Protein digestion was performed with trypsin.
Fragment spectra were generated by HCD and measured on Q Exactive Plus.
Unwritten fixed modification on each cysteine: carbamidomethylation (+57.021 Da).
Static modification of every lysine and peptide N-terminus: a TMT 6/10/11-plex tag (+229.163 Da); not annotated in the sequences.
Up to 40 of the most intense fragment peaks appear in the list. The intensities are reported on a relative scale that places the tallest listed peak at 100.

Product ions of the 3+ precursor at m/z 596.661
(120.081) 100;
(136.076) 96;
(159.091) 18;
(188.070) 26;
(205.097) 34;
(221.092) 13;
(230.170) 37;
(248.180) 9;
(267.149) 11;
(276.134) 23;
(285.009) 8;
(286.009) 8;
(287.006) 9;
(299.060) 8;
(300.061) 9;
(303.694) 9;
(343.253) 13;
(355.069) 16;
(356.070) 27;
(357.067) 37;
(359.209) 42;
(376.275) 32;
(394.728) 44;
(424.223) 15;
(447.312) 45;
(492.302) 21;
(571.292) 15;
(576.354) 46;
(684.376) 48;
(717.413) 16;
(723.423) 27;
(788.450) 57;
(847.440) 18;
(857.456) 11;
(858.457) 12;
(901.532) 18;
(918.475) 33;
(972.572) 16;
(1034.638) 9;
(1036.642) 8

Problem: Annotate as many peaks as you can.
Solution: imm(F) = 120.081, imm(Y) = 136.076, cleaved tag = 230.170, y2 = 447.312, b3 = 571.292, y3 = 576.354, b4 = 684.376, y4 = 723.423, b5 = 847.440, b6 = 918.475

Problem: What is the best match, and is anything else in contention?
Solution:
1) DPEIYAFFEKA [confident]

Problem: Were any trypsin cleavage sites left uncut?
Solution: 1 left uncut: after K10.

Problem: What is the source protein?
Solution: Hydroxylamine reductase (priS, A0ABX6NGL5), residues 170 to 180; the same sequence is also encoded elsewhere (other genes: 1).

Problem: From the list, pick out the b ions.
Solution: b3, b4, b5 and b6.

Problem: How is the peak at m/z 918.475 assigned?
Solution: The ion at m/z 918.475 is b6, corresponding to the first 6 residues (DPEIYA), charge 1+.